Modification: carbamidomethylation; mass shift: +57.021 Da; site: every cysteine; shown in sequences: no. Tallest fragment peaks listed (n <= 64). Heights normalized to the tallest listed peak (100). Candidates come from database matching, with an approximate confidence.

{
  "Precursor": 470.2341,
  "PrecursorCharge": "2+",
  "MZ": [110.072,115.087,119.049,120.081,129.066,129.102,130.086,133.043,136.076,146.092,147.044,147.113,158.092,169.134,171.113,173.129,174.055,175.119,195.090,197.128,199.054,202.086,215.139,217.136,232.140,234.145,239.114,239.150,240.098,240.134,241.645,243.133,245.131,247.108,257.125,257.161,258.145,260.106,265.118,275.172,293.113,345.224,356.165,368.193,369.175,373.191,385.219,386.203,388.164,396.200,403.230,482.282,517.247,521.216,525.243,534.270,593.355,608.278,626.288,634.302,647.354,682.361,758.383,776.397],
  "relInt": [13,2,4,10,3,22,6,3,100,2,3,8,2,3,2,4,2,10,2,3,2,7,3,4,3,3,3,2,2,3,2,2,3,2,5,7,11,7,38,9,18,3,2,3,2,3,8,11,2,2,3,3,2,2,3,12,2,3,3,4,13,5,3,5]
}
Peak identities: y1 = 147.11; y2 = 275.17; y3 = 403.23; y4 = 534.27; y5 = 647.35; y6 = 776.40; b2 = 293.11; y1-18 = 129.10; y1-17 = 130.09; y2-18 = 257.16; y2-17 = 258.15; y3-18 = 385.22; y3-17 = 386.20; y4-17 = 517.25; y6-18 = 758.38; a2 = 265.12; EI-28 internal = 215.14; IM-28 internal = 217.14; EI internal = 243.13; IM internal = 245.13; QQ internal = 257.13; MQ internal = 260.11; IMQ internal = 373.19; MQQ internal = 388.16; imm. Y = 136.08
Best candidate: YEIMQQK
Match probability: 0.99
PTMs: none | Precursor mass error: +0.5 ppm | Intensity explained: 70% | Backbone bonds with an ion: 6 of 6 | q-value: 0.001 | Order not shown by the fragments: none

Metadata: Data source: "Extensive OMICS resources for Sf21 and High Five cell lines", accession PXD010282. The study's record names Spodoptera frugiperda and Trichoplusia ni. The proteins were cleaved with trypsin. Fragment peaks have been charge-reduced to 1+ wherever their charge could be determined.